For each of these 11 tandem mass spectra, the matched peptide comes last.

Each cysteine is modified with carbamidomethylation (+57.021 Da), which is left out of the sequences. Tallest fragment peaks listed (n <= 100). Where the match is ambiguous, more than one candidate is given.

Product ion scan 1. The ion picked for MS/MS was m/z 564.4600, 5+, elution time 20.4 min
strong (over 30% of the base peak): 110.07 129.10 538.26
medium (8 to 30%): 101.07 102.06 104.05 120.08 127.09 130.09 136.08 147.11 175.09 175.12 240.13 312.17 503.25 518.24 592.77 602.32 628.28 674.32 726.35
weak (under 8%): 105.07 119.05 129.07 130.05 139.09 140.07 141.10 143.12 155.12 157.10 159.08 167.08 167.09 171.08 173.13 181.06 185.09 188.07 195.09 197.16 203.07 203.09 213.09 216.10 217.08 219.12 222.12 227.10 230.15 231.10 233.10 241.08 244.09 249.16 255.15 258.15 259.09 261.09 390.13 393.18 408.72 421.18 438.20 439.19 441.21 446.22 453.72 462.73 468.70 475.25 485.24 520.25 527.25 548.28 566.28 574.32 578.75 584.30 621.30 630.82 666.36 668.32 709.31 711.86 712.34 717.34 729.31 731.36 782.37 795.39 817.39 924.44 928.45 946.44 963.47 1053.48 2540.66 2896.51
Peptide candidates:
* KTSEGVTNEKGTDSQ(deam)AMEEEKPEGHV - highly likely, 90%
* KTSEGVTNEKGTDSQAMEEEKPEGHV picked at isotope +1 - less likely, 10%
Matched intensity: 43%
Protein's organism: Homo sapiens
Measured neutral mass: 2817.264 Da
Matched peaks for the leading candidate:
H immonium 110.07
y5 538.26
M immonium 104.05
b13^2 674.32
b6 602.32
int. GVT-H2O 240.13
b5 503.25
y11^2 628.28
y9-H2O^2 518.24
y3 312.17
E immonium 102.06
y10^2 592.77
y2 255.15
y9^2 527.25
b11^2 566.28
y7 795.39
int. PEGH 421.18
y8 924.44
b9 946.44
y8-H2O^2 453.72
y6 666.36
y9 1053.48
b14-NH3^2 709.31
int. MEE 390.13
y5-H2O 520.25
int. GVT 258.15
b6-H2O 584.30
b5-H2O 485.24
b15^2 782.37
b4 446.22
a6 574.32
b2 230.15
y8^2 462.73
y4 441.21
b9-H2O 928.45

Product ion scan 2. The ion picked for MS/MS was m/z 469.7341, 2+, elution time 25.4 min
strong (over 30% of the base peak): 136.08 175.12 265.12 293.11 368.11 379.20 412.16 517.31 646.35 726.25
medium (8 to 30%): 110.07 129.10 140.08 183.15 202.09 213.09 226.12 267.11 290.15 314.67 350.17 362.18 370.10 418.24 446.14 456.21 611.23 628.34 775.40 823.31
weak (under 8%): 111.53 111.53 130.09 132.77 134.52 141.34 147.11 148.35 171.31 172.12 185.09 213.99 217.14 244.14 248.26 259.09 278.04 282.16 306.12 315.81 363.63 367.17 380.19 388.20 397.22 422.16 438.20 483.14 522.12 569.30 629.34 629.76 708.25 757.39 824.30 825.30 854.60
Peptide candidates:
* YEEVKDR - almost certain, 99%
Matched intensity: 47%
Protein's organism: Homo sapiens
Measured neutral mass: 937.454 Da
Matched peaks:
y5 646.35
Y immonium 136.08
a2 265.12
y1 175.12
y4 517.31
y6-H2O^2 379.20
b2 293.11
y3 418.24
y6 775.40
y5-H2O 628.34
y5-H2O^2 314.67
y2 290.15
y6-H2O 757.39
y6^2 388.20
b3 422.16
int. EE 259.09

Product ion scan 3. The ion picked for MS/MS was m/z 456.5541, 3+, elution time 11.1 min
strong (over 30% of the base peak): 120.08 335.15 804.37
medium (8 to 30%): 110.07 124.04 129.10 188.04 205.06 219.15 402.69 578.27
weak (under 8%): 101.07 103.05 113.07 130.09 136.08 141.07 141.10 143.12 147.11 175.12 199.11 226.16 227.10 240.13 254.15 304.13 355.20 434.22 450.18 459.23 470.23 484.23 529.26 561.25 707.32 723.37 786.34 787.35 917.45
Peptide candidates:
* FVGM(ox)LPEKDCR - almost certain, 99%
Matched intensity: 77%
Protein's organism: Homo sapiens
Measured neutral mass: 1366.640 Da
Matched peaks:
F immonium 120.08
y6 804.37
y2 335.15
a2 219.15
int. GM(ox) 205.06
y6^2 402.69
y4 578.27
y1 175.12
y7 917.45
y5 707.32
int. VGM(ox) 304.13
int. PE-CO 199.11
y9-CH4SO^2 529.26
y3 450.18
y9^2 561.25
y6-NH3 787.35
int. PEKD 470.23
y7^2 459.23
int. PE 227.10
int. PEK 355.20

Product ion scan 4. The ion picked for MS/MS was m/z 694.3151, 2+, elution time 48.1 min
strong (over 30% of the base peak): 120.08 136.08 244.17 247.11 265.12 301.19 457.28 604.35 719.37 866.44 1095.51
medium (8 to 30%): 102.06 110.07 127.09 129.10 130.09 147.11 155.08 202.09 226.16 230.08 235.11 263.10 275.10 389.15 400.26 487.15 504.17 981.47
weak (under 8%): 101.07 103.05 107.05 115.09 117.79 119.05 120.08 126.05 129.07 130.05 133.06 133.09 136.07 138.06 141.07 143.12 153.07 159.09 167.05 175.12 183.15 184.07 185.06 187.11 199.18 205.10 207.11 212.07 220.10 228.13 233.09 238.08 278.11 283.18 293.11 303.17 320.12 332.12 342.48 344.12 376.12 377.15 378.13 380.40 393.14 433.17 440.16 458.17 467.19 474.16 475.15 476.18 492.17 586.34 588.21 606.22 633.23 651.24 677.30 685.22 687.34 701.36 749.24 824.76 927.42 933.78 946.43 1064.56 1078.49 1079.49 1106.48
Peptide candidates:
* EYNDFDFGVGPK - almost certain, 99%
Matched intensity: 77%
Protein's organism: Homo sapiens
Measured neutral mass: 1386.616 Da
Matched peaks:
y3 301.19
Y immonium 136.08
a2 265.12
y7 719.37
F immonium 120.08
y8 866.44
y6 604.35
y2 244.17
y10 1095.51
y5 457.28
y9 981.47
b3-H2O 389.15
b4-H2O 504.17
b2-H2O 275.10
y4 400.26
int. GP 155.08
y1 147.11
y1-H2O 129.10
int. ND 230.08
int. GP-CO 127.09
int. DF 263.10
a1 102.06
y1-NH3 130.09
y2-H2O 226.16
int. DF-CO 235.11
b2 293.11
int. DFG 320.12
int. YN 278.11
y10-NH3 13C 1079.49
y10-NH3 1078.49
int. DFD 378.13
int. NDF 377.15
y3-H2O 283.18
int. FDFG 467.19
b5-H2O 651.24
int. NDFD 492.17
int. YND 393.14
y7-H2O 701.36
int. FG 205.10

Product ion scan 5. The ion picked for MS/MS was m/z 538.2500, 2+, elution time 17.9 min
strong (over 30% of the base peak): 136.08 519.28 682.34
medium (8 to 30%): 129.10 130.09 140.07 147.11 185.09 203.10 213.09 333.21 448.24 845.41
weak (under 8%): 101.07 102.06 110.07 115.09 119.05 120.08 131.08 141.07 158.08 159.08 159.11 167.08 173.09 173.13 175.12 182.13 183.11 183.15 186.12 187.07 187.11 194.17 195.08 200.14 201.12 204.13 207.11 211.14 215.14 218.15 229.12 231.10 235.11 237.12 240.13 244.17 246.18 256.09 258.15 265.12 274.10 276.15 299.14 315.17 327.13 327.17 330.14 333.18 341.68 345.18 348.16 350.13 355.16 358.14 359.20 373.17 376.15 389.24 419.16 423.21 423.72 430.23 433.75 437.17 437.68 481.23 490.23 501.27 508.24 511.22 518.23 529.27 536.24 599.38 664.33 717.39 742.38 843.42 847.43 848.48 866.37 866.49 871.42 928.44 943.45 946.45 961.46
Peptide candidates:
* (ac)-STYYADSVK - almost certain, 99%
Matched intensity: 69%
Measured neutral mass: 1074.485 Da
Matched peaks:
Y immonium 136.08
y5 519.28
y6 682.34
y1-H2O 129.10
y7 845.41
y1 147.11
y4 448.24
y3 333.21
y1-NH3 130.09
a2 203.10
b2-H2O 213.09
int. YY-CO 299.14
a1 102.06
b2 231.10
int. TY-CO 237.12
b3-H2O 376.15
y8 946.45
y2 246.18
y8-H2O 928.44
int. AD-CO 159.08
int. ADS 274.10
int. YAD 350.13
int. SV 187.11
int. TY 265.12
y7^2 423.21
int. YA 235.11
int. YY 327.13
y6^2 341.68
int. YADS 437.17
int. AD 187.07
int. ADSV 373.17
y5-H2O 501.27
y4-H2O 430.23
int. YA-CO 207.11
int. ADS-H2O 256.09
y6-H2O 664.33
int. SV-CO 159.11

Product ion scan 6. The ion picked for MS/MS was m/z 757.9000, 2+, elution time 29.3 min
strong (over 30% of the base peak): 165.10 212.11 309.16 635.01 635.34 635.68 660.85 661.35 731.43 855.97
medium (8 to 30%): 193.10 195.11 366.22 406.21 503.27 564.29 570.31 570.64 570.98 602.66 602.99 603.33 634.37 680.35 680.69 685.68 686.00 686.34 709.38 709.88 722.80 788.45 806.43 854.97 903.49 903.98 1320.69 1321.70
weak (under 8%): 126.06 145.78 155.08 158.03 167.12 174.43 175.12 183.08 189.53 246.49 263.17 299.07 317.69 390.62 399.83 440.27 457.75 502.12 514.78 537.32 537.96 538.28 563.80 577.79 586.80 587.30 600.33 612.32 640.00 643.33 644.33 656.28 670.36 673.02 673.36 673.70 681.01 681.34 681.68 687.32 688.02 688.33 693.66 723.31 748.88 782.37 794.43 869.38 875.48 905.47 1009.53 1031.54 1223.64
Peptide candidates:
* PPPPHNSGPPPPPAR - almost certain, 99%
Matched intensity: 36%
Protein's organism: Homo sapiens
Measured neutral mass: 1513.785 Da
Matched peaks:
y13^2 13C 661.35
y13^2 660.85
y7 731.43
y14^2 13C 709.88
y14^2 709.38
y8 788.45
b2 195.11
y13 1320.69
y7^2 366.22
y6 634.37
y9 875.48
b12^2 586.80
y5 537.32
y12^2 612.32
y11^2 563.80
y12 1223.64
a2 167.12
y1 175.12
y4 440.27
b12-H2O^2 577.79

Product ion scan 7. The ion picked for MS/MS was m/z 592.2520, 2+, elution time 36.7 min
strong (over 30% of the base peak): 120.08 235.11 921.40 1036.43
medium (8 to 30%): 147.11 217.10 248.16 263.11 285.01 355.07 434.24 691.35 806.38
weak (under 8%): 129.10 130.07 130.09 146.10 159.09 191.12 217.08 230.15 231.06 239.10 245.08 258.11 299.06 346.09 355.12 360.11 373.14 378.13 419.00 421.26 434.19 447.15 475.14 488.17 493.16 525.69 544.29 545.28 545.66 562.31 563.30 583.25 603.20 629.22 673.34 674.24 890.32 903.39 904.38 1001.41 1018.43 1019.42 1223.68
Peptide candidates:
* FDDDEQWTK - almost certain, 99%
Matched intensity: 78%
Protein's organism: Homo sapiens
Measured neutral mass: 1182.489 Da
Matched peaks:
F immonium 120.08
y7 921.40
y8 1036.43
a2 235.11
b2 263.11
y3 434.24
y6 806.38
y5 691.35
y2 248.16
y1 147.11
y4 562.31
int. DDEQ 488.17
y8-H2O 1018.43
y4-NH3 545.28
b3 378.13
y1-H2O 129.10
y5-H2O 673.34
y4-H2O 544.29
y1-NH3 130.09
y7-H2O 903.39
int. DEQ 373.14
int. DDE 360.11
b4 493.16
int. DD 231.06
y2-H2O 230.15
int. EQ 258.11
int. DDD 346.09
precursor-H2O^2 583.25
int. DE 245.08
y7-NH3 904.38
W immonium 159.09

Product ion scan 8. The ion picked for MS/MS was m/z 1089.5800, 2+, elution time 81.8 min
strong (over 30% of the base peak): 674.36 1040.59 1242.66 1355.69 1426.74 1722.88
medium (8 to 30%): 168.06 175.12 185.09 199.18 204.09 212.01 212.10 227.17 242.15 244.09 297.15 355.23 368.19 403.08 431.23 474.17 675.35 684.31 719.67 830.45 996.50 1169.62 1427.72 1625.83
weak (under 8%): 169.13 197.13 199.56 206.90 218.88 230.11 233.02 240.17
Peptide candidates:
* LLQTPAQAGEEPLGVGSVAAGGR - almost certain, 99%
Matched intensity: 71%
Protein's organism: Homo sapiens
Measured neutral mass: 2177.145 Da
Matched peaks:
y12 1040.59
y19 1722.88
y16 1426.74
y15 1355.69
y8 674.36
int. PAQ 297.15
y1 175.12
y13 1169.62
y10 830.45
int. PAQA 368.19
y5 431.23
a2 199.18
y18 1625.83
b3 355.23
int. QT-H2O 212.10
int. LQ 242.15
b2 227.17
int. QT 230.11

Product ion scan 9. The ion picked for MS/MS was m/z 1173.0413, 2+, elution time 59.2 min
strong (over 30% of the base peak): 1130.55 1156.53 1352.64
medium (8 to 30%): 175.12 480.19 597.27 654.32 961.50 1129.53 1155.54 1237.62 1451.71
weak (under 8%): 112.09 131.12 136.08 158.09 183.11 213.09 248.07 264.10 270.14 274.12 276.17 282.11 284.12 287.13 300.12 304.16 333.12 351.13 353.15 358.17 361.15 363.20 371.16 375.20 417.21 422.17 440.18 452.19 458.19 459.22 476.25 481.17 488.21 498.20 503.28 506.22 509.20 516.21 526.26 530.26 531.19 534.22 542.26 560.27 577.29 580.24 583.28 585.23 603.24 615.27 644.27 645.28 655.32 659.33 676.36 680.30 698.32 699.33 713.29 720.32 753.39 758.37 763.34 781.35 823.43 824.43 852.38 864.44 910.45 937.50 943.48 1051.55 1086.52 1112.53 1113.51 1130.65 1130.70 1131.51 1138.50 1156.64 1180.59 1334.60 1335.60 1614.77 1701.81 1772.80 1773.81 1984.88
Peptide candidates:
* LCSPDASYVN(deam)GENIAVAGYSTR - almost certain, 99%
Matched intensity: 30%
Protein's organism: Homo sapiens
Measured neutral mass: 2344.068 Da
Matched peaks:
y13 1352.64
y1 175.12
y12 1237.62
y14 1451.71
y6 654.32
y8 824.43
int. PDA 284.12
y16 1701.81
int. SPDA 371.16
y15 1614.77
y7 753.39
y5 583.28
b2 274.12
y3 363.20
int. SPD 300.12
Y immonium 136.08
y10 1051.55
y11 1180.59
int. PDASY 534.22
b3 361.15
int. SPD-H2O 282.11
y2 276.17
y4 526.26
R-NH3 immonium 112.09
b7-H2O 713.29
y1-NH3 158.09
b6 644.27

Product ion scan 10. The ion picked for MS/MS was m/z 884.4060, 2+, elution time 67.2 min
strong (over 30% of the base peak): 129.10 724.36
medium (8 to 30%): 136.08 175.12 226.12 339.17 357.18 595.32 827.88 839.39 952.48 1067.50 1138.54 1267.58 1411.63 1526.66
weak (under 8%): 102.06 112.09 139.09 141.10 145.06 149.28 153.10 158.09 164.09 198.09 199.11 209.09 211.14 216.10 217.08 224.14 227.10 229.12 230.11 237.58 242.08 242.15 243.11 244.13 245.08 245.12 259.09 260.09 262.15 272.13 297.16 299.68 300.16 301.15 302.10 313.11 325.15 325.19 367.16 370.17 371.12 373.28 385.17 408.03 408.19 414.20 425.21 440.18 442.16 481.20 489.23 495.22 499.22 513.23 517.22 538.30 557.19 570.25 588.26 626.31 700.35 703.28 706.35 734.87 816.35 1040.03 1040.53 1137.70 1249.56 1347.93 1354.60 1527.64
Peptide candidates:
* (carb)-AKNGSEADIDEGLYSR - highly likely, 90%
Matched intensity: 48%
Protein's organism: Homo sapiens
Measured neutral mass: 1766.797 Da
Matched peaks:
y6 724.36
y8 952.48
y10 1138.54
y13 1411.63
y5 595.32
y7 839.39
y9 1067.50
b2-NH3 226.12
y1 175.12
y11 1267.58
Y immonium 136.08
y12 1354.60
y3-NH3 408.19
y2 262.15
y3 425.21
y6-H2O 706.35
y2-NH3 245.12
y4 538.30
int. ADI 300.16
int. SE 217.08
R-NH3 immonium 112.09
b8 816.35
y1-NH3 158.09
y11-H2O 1249.56
int. DEG 302.10
int. DI 229.12
int. DE 245.08
E immonium 102.06
int. GS 145.06

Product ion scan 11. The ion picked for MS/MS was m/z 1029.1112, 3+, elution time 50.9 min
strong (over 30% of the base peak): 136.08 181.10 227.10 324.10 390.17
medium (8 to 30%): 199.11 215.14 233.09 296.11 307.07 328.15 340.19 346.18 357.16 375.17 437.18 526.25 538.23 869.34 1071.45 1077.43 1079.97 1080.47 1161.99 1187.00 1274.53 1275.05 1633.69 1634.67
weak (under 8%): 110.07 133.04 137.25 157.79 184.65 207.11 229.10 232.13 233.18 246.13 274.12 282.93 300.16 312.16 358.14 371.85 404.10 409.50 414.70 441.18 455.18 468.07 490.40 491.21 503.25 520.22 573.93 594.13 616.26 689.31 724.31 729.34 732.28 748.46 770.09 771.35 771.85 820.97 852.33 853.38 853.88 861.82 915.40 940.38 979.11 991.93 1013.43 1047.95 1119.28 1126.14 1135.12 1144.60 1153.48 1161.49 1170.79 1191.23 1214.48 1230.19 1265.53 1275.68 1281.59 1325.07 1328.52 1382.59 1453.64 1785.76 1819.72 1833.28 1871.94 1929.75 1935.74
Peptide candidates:
* YCLTPEYPELGEPAHNHHAHNYYN(deam)SA - highly likely, 85%
* YCLTPEYPELGEPAHNHHAHN(deam)YYNSA - less likely, 10%
Matched intensity: 55%
Protein's organism: Homo sapiens
Measured neutral mass: 3084.312 Da
Matched peaks for the leading candidate:
b2 324.10
Y immonium 136.08
int. PEY 390.17
b3 437.18
y19^2 13C 1080.47
y14 1633.69
y19^2 1079.97
a2 296.11
b4 538.23
int. PELGE 526.25
int. TPE 328.15
int. CLT 375.17
y7 869.34
int. PEL 340.19
y20^2 13C 1161.99
y22^2 1274.53
int. CLT-H2O 357.16
y19-NH3^2 1071.45
y9 1077.43
int. TPEY 491.21
int. PEYPEL 729.34
y10 1214.48
b4-H2O 520.22
y11 1328.52
int. PEYPE 616.26
y20^2 1161.49
y4 455.18
int. ELG 300.16
y23^2 1325.07
y12-H2O^2 724.31
int. NYY 441.18
y8 940.38
y22-H2O^2 1265.53
H immonium 110.07
C(cam) immonium 133.04
b9 1153.48
y6 732.28
int. YPEL 503.25

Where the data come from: Sample species: Homo sapiens. Fragmentation = HCD.